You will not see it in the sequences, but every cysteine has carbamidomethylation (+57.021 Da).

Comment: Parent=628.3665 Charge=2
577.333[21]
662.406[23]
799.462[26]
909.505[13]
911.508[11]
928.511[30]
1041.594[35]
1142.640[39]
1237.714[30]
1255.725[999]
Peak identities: 662.406 y(5) | 799.462 y(6) | 928.511 y(7) | 1041.594 y(8) | 1142.640 y(9) | 909.505 b(7) | 1255.725 precursor
Proposed peptide: ITLEHK[hydroxyisobutyryl]TLSK [40%]
Observed mass: 1254.718 Da

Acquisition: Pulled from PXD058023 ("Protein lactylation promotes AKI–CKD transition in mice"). The sample was prepared from Mus musculus. Sample details: material: kidney. The peptides result from digestion with trypsin. Source instrument: timsTOF Pro. Charge deconvolution was applied to those fragments whose charge was readable.